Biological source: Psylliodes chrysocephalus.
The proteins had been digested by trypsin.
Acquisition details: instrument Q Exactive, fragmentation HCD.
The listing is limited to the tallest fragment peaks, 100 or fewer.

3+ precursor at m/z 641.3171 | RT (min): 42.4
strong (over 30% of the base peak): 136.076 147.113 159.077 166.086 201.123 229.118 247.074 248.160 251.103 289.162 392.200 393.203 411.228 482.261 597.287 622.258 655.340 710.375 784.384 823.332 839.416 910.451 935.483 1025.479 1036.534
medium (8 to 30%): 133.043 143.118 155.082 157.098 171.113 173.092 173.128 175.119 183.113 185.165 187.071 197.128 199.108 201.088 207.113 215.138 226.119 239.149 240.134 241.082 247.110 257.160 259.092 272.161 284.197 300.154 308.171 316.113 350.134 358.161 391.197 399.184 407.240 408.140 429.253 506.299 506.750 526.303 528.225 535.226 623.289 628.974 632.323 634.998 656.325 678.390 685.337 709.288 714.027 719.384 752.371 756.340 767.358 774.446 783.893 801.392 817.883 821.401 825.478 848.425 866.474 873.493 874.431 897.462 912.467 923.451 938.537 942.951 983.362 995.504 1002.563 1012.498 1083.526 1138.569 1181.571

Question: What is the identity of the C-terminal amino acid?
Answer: Lysine, i.e. K.

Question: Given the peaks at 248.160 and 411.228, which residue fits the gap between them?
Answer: A gap of 163.068 fits tyrosine (Y), residue mass 163.063.

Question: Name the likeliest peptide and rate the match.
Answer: KQPTAEELDAELDAYTK [very high]

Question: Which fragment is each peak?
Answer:
m/z 784.384: b7
m/z 710.375: y6
m/z 1025.479: y9
m/z 839.416: y7
m/z 597.287: y5
m/z 910.451: y8
m/z 147.113: y1
m/z 655.340: b6
m/z 248.160: y2
m/z 482.261: y4
m/z 136.076: Imm-Y
m/z 411.228: y3
m/z 240.134: b2-NH3
m/z 1012.498: b9
m/z 239.149: b2-H2O
m/z 526.303: b5
m/z 821.401: y7-H2O
m/z 316.113: internal DAE
m/z 257.160: b2
m/z 506.750: b9²⁺
m/z 399.184: internal PTAE
m/z 767.358: b7-NH3
m/z 300.154: internal LDA
m/z 897.462: b8
m/z 358.161: internal ELD
m/z 1138.569: y10
m/z 1083.526: b10
m/z 350.134: internal DAY

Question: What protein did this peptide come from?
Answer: RRM domain-containing protein (PSYICH_LOCUS11240, A0A9P0GEW9), residues 238 to 254.

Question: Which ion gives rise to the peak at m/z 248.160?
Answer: The ion observed at m/z 248.160 is y2. It represents the last 2 residues (TK), charge 1+.

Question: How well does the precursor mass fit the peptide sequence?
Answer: Computed m/z 641.3178, giving -1.1 ppm error.

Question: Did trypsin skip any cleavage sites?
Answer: The sequence shows 1: after K1.